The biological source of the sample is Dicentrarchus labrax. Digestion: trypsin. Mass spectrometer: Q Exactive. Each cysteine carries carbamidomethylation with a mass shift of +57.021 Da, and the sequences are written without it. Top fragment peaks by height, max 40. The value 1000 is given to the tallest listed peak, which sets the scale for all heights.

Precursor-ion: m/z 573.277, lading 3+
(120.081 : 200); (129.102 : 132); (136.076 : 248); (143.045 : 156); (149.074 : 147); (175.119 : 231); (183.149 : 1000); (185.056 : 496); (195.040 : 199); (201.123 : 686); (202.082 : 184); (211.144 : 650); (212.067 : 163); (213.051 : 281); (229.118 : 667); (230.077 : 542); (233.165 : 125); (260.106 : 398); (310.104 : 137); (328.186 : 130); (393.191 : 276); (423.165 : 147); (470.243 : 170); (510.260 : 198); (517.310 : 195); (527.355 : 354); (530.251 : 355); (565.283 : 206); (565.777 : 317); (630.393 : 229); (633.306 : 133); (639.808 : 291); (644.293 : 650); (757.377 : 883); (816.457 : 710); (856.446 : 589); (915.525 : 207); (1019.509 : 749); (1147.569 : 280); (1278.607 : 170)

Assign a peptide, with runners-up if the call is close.
DNPLMQYVLNHSMR
Confidence: 99%
Other possibilities: n/a

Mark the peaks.
immonium Y = 136.08; y1 = 175.12; PL-CO internal = 183.15; a2 = 202.08; PL internal = 211.14; b2-H2O = 212.07; b2-NH3 = 213.05; b2 = 230.08; MQ internal = 260.11; b3-NH3 = 310.10; y3 = 393.19; PLMQ internal = 470.24; y8^2+ = 510.26; y4 = 530.25; y9-H2O^2+ = 565.28; y9-NH3^2+ = 565.78; PLMQY internal = 633.31; y10^2+ = 639.81; y5 = 644.29; y6 = 757.38; y7 = 856.45; y8 = 1019.51; y9 = 1147.57; y10 = 1278.61
Apparently also in the isolation window: DLVGELATAVR (2+), giving b2 = 229.12; b3 = 328.19; y5 = 517.31; y6 = 630.39; y8 = 816.46; y9 = 915.53